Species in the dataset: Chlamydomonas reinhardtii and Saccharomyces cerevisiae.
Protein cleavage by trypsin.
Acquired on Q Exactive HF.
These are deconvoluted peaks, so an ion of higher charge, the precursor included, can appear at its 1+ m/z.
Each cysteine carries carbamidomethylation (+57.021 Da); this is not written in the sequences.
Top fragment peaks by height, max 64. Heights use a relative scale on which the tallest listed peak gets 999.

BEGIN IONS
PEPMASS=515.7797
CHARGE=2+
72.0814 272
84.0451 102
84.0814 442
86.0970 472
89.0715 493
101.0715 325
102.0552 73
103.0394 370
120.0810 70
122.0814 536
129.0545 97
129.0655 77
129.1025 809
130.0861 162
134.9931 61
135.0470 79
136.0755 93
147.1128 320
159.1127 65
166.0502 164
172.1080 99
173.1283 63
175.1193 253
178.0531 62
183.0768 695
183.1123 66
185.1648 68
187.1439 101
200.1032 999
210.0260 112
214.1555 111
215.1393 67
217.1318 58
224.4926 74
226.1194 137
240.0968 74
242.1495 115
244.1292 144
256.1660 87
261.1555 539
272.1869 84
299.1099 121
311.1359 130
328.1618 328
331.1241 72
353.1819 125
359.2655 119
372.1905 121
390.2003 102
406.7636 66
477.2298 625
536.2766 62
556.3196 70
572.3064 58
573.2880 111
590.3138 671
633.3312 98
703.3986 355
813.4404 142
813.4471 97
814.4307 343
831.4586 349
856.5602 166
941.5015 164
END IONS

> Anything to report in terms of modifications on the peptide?
No, nothing to report.

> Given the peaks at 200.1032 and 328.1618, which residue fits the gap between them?
Spacing 128.0586 -> glutamine (Q), residue mass 128.0586.

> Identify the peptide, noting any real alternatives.
AQQILSENK
Est. probability: 99%

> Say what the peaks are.
84.05: imm(E-H2O) | 84.08: imm(K-NH3) | 86.10: imm(L/I) | 101.07: imm(Q) | 102.06: imm(E) | 129.10: y1-H2O | 130.09: y1-NH3 | 147.11: y1 | 172.11: a2 | 183.08: b2-NH3 | 200.10: b2 | 214.16: QI-CO internal | 242.15: QI internal | 244.13: y2-NH3 | 261.16: y2 | 311.14: b3-NH3 | 328.16: b3 | 331.12: SEN internal | 372.19: y3-H2O | 390.20: y3 | 477.23: y4 | 572.31: y5-H2O | 573.29: y5-NH3 | 590.31: y5 | 703.40: y6 | 813.45: y7-H2O | 814.43: y7-NH3 | 831.46: y7 | 941.50: y8-H2O

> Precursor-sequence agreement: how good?
Taking 515.7800 as the calculated m/z, the error equals -0.6 ppm.